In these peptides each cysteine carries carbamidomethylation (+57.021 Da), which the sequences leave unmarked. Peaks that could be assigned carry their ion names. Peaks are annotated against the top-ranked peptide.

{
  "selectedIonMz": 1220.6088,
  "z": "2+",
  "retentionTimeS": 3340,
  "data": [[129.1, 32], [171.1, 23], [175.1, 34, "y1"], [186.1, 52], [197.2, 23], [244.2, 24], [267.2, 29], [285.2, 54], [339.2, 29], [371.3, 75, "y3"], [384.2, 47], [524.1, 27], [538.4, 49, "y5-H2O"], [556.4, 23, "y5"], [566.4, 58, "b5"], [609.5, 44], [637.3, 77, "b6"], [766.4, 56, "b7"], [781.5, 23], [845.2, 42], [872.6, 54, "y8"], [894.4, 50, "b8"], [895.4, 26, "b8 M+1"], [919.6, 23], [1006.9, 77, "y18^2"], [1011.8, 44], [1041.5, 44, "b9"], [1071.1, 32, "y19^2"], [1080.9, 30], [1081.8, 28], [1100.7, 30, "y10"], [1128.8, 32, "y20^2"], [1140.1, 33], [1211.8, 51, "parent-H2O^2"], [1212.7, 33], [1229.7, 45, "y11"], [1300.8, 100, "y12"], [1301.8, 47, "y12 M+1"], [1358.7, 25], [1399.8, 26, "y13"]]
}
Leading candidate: LADEHAEQFVAEEVSQTGKPVR
Confidence: 99%
Precursor mass error: +0.0 ppm; Intensity explained: 60%; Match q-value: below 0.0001; Neutral mass: 2439.203 Da; Residues the ladder does not order: L1-A2, E13-V14, S15-T17, G18-K19, P20-V21

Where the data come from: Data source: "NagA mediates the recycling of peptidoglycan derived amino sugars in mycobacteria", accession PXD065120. The sample was sourced from Mycolicibacterium smegmatis. Conditions of this sample: material: whole cells; medium: Middlebrook 7H9; time: mid-exponential phase (OD600 0.8); genotype: wild type. Digest: trypsin. Data acquired on Orbitrap Fusion. The fragment scans are low resolution (about ±0.5 m/z).